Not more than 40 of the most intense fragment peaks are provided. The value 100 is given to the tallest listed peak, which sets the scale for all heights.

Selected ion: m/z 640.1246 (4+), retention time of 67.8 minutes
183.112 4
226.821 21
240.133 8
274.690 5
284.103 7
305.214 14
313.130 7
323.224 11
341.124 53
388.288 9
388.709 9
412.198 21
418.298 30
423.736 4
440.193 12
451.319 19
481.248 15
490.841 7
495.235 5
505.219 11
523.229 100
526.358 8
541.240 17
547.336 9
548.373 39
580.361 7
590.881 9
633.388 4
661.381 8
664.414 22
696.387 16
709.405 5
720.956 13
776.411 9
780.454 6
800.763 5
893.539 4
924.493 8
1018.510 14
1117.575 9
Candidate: [TMTpro]-IENDQGGVIFEAK[TMTpro]PK[TMTpro] (99%)
Molecular formula: C97[13C]21H192N22[15N]6O33; Mass error: -1.6 ppm; Explained intensity: 39%; Backbone bonds with an ion: 12 of 14; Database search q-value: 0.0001; Neutral mass: 2556.469 Da; Residues the ladder does not order: Q5-G7
Interpreted peaks: y2++ = 274.690, cleaved tag = 305.214, b1 = 418.298, y1 = 451.319, y3++ = 490.841, y4++ = 526.358, b2 = 547.336, y2 = 548.373, y5++ = 590.881, a3 = 633.388, b3 = 661.381, y6++ = 664.414, y7++ = 720.956, b4 = 776.411, int. FEAK[TMTpro] = 780.454, b7 = 1018.510, b8 = 1117.575

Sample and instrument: The proteins were cleaved with trypsin. The instrument was Orbitrap Fusion Lumos.